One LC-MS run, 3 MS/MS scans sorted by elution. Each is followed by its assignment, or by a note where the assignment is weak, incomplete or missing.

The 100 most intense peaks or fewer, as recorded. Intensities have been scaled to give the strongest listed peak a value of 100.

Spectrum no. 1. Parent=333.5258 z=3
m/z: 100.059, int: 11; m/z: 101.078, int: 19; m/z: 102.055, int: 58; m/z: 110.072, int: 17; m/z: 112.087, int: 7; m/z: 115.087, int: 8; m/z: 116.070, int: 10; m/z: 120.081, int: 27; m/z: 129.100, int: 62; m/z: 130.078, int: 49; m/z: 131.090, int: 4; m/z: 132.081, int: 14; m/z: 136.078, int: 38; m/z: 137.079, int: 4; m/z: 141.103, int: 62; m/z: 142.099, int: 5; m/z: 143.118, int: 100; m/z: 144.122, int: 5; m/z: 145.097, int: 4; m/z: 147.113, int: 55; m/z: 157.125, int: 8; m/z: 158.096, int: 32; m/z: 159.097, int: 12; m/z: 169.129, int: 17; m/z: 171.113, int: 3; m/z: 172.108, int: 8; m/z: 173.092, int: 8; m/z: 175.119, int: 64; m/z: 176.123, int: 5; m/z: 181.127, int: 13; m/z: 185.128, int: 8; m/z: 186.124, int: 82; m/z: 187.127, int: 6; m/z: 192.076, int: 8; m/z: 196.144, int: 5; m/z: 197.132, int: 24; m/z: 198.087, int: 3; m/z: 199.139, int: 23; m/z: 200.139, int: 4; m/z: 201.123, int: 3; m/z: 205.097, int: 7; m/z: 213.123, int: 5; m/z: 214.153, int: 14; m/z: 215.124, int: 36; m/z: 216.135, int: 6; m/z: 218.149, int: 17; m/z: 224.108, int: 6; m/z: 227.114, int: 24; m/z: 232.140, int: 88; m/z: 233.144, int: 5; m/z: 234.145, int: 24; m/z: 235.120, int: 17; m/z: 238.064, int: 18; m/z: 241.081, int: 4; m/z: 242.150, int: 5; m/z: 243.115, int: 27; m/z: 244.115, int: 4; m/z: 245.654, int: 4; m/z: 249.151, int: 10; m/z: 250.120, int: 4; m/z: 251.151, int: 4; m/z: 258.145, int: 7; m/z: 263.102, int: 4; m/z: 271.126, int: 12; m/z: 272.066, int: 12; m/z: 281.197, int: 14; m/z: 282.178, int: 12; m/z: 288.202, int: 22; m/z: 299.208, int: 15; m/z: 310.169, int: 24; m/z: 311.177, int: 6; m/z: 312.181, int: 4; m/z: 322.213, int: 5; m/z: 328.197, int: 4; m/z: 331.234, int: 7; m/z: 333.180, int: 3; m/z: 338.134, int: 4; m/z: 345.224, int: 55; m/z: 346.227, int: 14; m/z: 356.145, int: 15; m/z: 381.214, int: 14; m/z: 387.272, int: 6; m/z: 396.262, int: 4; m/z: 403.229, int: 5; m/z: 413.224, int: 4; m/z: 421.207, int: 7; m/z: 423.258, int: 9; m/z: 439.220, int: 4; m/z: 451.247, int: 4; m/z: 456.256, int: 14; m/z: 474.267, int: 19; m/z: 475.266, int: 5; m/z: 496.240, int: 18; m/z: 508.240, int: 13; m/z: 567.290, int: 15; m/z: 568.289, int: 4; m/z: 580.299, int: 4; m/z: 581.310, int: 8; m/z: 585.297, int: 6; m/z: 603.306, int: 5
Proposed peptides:
1. (cam)-KLPEELGR (low, 55%)
2. K(cam)LPEELGR (very low, 30%)
These differ only in where the modification sits.
What each peak is, assuming the first:
* 232.140 = y2
* 186.124 = b1
* 175.119 = y1
* 141.103 = b2-H2O++
* 102.055 = imm. E
* 345.224 = y3
* 474.267 = y4
* 356.145 = internal-PEE
* 299.208 = b2
* 281.197 = b2-H2O
* 346.227 = y3 M+1
* 456.256 = y4-H2O
* 282.178 = b2-NH3
* 112.087 = imm. R-NH3
* 585.297 = y5-H2O
* 187.127 = b1 M+1
* 475.266 = y4 M+1
* 233.144 = y2 M+1
* 603.306 = y5
* 176.123 = y1 M+1
* 338.134 = internal-PEE-H2O
* 328.197 = y3-NH3
* 396.262 = b3

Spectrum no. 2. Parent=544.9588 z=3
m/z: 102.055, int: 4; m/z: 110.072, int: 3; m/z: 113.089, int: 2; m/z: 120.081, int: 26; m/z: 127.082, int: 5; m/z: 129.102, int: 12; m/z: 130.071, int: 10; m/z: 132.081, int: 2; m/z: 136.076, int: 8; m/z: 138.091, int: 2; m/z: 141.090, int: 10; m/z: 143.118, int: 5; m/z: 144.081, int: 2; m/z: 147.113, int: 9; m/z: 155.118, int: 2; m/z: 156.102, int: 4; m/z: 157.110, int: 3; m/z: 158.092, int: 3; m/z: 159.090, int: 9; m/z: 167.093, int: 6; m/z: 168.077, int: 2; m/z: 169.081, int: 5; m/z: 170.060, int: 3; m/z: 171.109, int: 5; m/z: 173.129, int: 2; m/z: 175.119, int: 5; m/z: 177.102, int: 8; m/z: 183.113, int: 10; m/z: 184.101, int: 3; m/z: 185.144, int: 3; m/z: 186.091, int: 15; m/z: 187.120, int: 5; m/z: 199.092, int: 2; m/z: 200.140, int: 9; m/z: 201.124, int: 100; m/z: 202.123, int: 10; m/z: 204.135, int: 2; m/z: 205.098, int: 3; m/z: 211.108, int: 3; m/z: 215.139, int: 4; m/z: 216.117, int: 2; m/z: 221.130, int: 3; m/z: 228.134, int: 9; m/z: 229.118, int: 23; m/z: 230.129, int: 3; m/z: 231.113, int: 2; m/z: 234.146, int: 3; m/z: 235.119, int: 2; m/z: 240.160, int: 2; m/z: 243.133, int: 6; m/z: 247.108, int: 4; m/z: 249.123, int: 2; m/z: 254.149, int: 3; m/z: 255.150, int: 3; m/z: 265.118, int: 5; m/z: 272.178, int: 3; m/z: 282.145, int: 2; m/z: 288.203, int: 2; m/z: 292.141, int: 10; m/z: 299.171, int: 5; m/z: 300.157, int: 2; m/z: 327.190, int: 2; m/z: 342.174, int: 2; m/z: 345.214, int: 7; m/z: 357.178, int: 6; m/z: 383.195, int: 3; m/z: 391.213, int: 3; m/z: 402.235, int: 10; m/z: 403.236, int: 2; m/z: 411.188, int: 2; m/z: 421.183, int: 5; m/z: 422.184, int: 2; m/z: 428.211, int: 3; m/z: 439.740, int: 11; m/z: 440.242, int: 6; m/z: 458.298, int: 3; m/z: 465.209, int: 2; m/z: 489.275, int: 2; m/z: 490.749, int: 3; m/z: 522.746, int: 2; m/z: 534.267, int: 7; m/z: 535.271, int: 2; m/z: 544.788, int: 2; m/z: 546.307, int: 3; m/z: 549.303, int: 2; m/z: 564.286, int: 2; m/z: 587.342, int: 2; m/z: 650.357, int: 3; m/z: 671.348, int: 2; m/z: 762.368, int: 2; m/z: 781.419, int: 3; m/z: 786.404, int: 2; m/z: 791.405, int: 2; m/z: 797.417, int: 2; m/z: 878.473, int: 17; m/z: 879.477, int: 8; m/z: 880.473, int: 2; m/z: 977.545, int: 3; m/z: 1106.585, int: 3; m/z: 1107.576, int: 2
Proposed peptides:
1. DLANLEVPH(cam)ELPTK (high, 90%)
What each peak is:
* 201.124 = a2
* 229.118 = b2
* 878.473 = y7
* 129.102 = y1-H2O
* 439.740 = y7++
* 147.113 = y1
* 879.477 = y7 M+1
* 345.214 = y3
* 534.267 = internal-PH(cam)EL
* 440.242 = y7++ M+1
* 357.178 = internal-NLE
* 299.171 = internal-LAN
* 421.183 = internal-PH(cam)E
* 102.055 = imm. E
* 391.213 = y6++
* 428.211 = internal-ANLE
* 1106.585 = y9
* 110.072 = imm. H
* 977.545 = y8
* 781.419 = y6
* 211.108 = b2-H2O
* 458.298 = y4
* 300.157 = b3
* 489.275 = y8++
* 282.145 = b3-H2O
* 535.271 = internal-PH(cam)EL M+1
* 880.473 = y7 M+2
* 587.342 = y5
* 422.184 = internal-PH(cam)E M+1

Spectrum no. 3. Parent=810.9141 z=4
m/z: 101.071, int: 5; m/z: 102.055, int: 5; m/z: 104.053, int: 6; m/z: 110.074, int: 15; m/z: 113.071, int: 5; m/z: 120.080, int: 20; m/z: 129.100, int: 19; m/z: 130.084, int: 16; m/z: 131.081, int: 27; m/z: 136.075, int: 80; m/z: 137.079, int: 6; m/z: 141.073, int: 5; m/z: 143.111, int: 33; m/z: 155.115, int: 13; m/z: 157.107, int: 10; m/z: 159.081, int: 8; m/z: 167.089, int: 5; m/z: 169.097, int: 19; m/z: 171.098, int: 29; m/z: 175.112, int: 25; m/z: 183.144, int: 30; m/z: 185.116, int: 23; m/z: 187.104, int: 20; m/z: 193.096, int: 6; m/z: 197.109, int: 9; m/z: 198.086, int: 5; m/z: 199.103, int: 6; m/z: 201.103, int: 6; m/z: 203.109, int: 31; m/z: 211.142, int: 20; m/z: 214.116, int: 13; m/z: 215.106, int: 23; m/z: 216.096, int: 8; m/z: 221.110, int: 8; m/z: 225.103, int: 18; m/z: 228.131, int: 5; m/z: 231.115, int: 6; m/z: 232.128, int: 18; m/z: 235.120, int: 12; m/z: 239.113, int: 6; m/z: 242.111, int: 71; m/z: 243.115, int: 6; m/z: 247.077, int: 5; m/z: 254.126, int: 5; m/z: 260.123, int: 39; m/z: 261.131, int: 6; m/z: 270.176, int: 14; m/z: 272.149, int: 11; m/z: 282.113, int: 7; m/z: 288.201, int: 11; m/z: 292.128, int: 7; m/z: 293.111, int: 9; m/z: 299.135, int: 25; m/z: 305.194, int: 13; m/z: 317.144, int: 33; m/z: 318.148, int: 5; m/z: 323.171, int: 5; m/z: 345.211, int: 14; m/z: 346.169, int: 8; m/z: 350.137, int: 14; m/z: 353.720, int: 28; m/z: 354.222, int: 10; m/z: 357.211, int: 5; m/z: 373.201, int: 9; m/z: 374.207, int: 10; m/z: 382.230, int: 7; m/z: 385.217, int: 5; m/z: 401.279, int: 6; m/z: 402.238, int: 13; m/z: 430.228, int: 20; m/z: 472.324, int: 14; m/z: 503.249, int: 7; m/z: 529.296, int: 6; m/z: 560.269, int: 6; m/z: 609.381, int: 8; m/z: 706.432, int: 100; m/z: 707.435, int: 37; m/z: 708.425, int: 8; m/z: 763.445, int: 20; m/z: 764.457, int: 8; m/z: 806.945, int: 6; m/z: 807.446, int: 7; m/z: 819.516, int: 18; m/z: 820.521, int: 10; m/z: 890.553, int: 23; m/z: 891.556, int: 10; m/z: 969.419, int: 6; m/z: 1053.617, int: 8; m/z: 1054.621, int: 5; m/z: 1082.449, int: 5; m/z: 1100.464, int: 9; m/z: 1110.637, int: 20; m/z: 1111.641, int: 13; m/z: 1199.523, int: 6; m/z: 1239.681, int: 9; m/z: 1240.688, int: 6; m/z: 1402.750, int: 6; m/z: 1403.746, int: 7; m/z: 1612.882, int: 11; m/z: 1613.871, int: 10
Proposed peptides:
1. (cam)-TTGIVMDSGDGVTHTVPIYEGYALPHAILR (moderate, 75%)
What each peak is:
* 706.432 = y6
* 136.075 = imm. Y
* 242.111 = b2-H2O
* 260.123 = b2
* 707.435 = y6 M+1
* 317.144 = b3
* 353.720 = y6++
* 131.081 = a1
* 299.135 = b3-H2O
* 890.553 = y8
* 1110.637 = y10
* 430.228 = b4
* 211.142 = internal-PI
* 232.128 = a2
* 819.516 = y7
* 472.324 = y4
* 1111.641 = y10 M+1
* 305.194 = y5++
* 235.120 = internal-PH
* 1612.882 = y14
* 288.201 = y2
* 891.556 = y8 M+1
* 374.207 = internal-PIY
* 157.107 = y1-H2O
* 1613.871 = y14 M+1
* 354.222 = y6++ M+1
* 820.521 = y7 M+1
* 1239.681 = y11
* 293.111 = internal-YE
* 1053.617 = y9
* 609.381 = y5
* 503.249 = internal-PIYE
* 1403.746 = y12 M+1
* 807.446 = y14++ M+1
* 292.128 = internal-GYA
* 243.115 = b2-H2O M+1
* 231.115 = internal-VM
* 1402.750 = y12
* 560.269 = internal-PIYEG
* 104.053 = imm. M
* 529.296 = b5
* 1240.688 = y11 M+1
* 806.945 = y14++
* 239.113 = internal-TH
* 137.079 = imm. Y M+1
* 102.055 = imm. E
* 1054.621 = y9 M+1
* 318.148 = b3 M+1

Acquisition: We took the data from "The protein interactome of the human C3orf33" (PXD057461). The biological material was derived from Homo sapiens. Sample details: strain: U2OS; material: cells; genotype: stable expression of 3xFlag-tagged C3orf33; treatment: anti-Flag affinity purification; medium: DMEM high glucose with 10% FBS; extract: anti-Flag bead eluate (3xFlag peptide competition). Proteolysis was carried out with trypsin. Mass spectrometer used: Q Exactive.